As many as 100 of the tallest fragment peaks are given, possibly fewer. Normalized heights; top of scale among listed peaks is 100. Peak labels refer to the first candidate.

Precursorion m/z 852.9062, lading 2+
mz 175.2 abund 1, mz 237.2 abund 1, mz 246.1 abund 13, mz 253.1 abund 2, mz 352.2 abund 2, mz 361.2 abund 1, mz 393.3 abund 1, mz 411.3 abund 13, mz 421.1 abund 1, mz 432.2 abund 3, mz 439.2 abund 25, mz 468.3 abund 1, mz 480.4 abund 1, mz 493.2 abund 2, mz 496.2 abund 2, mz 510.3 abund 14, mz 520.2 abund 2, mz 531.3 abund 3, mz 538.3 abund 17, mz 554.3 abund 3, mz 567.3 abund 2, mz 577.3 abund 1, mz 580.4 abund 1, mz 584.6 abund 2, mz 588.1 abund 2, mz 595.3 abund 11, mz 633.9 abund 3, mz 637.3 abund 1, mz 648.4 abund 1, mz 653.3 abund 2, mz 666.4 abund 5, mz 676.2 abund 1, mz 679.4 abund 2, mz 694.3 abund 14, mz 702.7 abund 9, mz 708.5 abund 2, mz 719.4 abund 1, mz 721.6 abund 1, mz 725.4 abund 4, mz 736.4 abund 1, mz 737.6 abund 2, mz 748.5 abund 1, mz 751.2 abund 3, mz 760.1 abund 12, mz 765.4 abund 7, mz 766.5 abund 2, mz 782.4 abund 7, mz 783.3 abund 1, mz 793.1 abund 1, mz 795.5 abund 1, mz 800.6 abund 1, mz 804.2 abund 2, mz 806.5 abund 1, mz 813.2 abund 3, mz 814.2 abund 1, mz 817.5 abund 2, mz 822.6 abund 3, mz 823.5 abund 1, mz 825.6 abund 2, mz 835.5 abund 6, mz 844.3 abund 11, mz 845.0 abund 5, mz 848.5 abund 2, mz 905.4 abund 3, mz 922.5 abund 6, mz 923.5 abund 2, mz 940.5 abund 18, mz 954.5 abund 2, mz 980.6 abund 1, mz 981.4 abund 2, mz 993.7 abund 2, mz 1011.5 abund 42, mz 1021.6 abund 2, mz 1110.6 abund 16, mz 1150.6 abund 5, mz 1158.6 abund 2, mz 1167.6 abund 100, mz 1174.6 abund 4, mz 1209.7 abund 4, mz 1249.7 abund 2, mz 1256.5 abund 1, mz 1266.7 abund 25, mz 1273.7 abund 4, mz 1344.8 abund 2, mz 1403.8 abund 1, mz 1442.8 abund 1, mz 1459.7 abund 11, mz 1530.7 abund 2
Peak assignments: 246.1 y2+ | 411.3 a4+ | 432.2 y4+ | 439.2 b4+ | 510.3 a5+ | 531.3 y5+ | 538.3 b5+ | 584.6 y12++ | 595.3 b6+ | 633.9 y13++ | 666.4 a7+ | 694.3 b7+ | 702.7 y14++ | 725.4 y6+ | 760.1 y15++ | 782.4 y7+ | 783.3 y7+ iso1 | 817.5 y16++ | 835.5 y8-H2O+ | 844.3 precursor-H2O++ | 905.4 b10-H2O+ | 922.5 y9-H2O+ | 940.5 y9+ | 1011.5 y10+ | 1110.6 y11+ | 1150.6 y12-NH3+ | 1167.6 y12+ | 1174.6 b12+ | 1249.7 y13-NH3+ | 1266.7 y13+ | 1273.7 b13+ | 1459.7 b15+
Possible sequences:
1. ADDHVGVASAGH[Carbamidomethyl]VADAR 0.90
Mods: carbamidomethylation on H12
Formula: C69H109N25O26
Monoisotopic mass: 1703.7976 Da
Error: +0.2 ppm
Cleavages seen: 13 of 16
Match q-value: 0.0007
Measured neutral mass: 1703.798 Da
Residues the ladder does not order: S9-A10, A14-D15, A16-R17

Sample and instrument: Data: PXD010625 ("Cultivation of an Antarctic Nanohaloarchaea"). Digested with trypsin. Spectra from Orbitrap Fusion Lumos. Fragments were measured at unit resolution, so match them within 0.5 m/z.